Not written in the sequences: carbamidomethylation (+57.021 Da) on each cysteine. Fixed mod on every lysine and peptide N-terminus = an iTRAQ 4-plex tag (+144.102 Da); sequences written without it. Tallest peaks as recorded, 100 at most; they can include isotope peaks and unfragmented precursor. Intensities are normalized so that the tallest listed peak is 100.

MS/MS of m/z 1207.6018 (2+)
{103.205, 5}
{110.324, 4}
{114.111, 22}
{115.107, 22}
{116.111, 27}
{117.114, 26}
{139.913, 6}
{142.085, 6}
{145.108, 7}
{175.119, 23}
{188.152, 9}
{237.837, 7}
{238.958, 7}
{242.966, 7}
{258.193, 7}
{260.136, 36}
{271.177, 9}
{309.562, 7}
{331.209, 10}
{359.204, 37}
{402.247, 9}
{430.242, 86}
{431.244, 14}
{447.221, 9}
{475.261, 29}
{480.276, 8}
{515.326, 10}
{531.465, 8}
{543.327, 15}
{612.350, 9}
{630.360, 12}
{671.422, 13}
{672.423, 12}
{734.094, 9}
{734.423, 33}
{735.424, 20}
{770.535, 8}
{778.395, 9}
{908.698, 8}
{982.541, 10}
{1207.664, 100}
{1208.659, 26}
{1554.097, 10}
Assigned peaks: 175.119: y1; 734.423: y6; 260.136: b1; 359.204: b2; 430.242: b3; 543.327: b4; 630.360: b5; 271.177: y2-NH3; 612.350: b5-H2O; 331.209: a2; 402.247: a3; 447.221: int(PSYV); 145.108: intact tag; 114.111: tag reporter; 115.107: tag reporter; 116.111: tag reporter; 117.114: tag reporter; 431.244: b3 13C; 735.424: y6 13C
Peptide call: DVALSSGSACTSASLEPSYVLR
How sure: very likely, 90%
Explained intensity: 57% | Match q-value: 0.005

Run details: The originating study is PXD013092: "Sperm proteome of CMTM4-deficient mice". The sample was prepared from Mus musculus. Experimental condition: material: sperm; itraq mix: Cmtm4 knockout and wild type. Proteins were subjected to digestion with trypsin. The instrument in this experiment was Q Exactive.